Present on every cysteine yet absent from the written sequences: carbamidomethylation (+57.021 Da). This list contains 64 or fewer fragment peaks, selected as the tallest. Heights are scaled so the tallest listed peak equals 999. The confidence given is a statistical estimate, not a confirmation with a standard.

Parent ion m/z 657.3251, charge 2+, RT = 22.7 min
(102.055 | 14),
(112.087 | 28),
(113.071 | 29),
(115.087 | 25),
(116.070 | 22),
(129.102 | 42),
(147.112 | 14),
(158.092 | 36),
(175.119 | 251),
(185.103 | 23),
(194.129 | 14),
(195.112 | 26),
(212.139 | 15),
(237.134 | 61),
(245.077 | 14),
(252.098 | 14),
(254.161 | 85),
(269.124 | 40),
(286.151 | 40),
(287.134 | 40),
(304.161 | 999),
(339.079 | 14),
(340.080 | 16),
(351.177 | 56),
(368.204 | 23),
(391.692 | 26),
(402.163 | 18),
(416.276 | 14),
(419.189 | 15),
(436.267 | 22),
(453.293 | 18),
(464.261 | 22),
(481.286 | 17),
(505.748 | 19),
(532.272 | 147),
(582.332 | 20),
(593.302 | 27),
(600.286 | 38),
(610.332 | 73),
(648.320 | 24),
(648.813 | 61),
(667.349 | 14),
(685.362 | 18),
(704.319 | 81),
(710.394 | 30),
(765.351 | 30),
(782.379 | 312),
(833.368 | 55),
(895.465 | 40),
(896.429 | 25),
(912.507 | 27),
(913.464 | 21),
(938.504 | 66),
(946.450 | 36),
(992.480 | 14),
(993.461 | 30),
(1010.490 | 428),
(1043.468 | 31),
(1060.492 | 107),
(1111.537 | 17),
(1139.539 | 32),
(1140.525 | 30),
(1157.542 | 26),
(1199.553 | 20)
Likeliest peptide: PRNLEGDLDER
Match confidence: high
Formula: C53H88N18O21; Precursor mass error: -1.1 ppm; Precursor neutral mass: 1312.636 Da
Peaks accounted for:
(102.055 | 14) = imm. E,
(112.087 | 28) = imm. R-NH3,
(113.071 | 29) = none,
(115.087 | 25) = none,
(116.070 | 22) = none,
(129.102 | 42) = none,
(147.112 | 14) = none,
(158.092 | 36) = y1-NH3,
(175.119 | 251) = y1,
(185.103 | 23) = none,
(194.129 | 14) = none,
(195.112 | 26) = none,
(212.139 | 15) = none,
(237.134 | 61) = b2-NH3,
(245.077 | 14) = internal-DE,
(252.098 | 14) = none,
(254.161 | 85) = b2,
(269.124 | 40) = none,
(286.151 | 40) = y2-H2O,
(287.134 | 40) = y2-NH3,
(304.161 | 999) = y2,
(339.079 | 14) = none,
(340.080 | 16) = none,
(351.177 | 56) = b3-NH3,
(368.204 | 23) = b3,
(391.692 | 26) = b7²⁺,
(402.163 | 18) = y3-NH3,
(416.276 | 14) = none,
(419.189 | 15) = y3,
(436.267 | 22) = none,
(453.293 | 18) = a4,
(464.261 | 22) = b4-NH3,
(481.286 | 17) = b4,
(505.748 | 19) = b9²⁺,
(532.272 | 147) = y4,
(582.332 | 20) = a5,
(593.302 | 27) = b5-NH3,
(600.286 | 38) = y10-NH3²⁺,
(610.332 | 73) = b5,
(648.320 | 24) = precursor-H2O²⁺,
(648.813 | 61) = precursor-NH3²⁺,
(667.349 | 14) = b6,
(685.362 | 18) = none,
(704.319 | 81) = y6,
(710.394 | 30) = none,
(765.351 | 30) = b7-NH3,
(782.379 | 312) = b7,
(833.368 | 55) = y7,
(895.465 | 40) = b8,
(896.429 | 25) = none,
(912.507 | 27) = none,
(913.464 | 21) = none,
(938.504 | 66) = none,
(946.450 | 36) = y8,
(992.480 | 14) = b9-H2O,
(993.461 | 30) = b9-NH3,
(1010.490 | 428) = b9,
(1043.468 | 31) = y9-NH3,
(1060.492 | 107) = y9,
(1111.537 | 17) = a10,
(1139.539 | 32) = b10,
(1140.525 | 30) = none,
(1157.542 | 26) = none,
(1199.553 | 20) = y10-NH3

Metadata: Conditions of this sample: run type: standard. How were the ions fragmented? By HCD. No biological sample was used; the peptides were synthesised.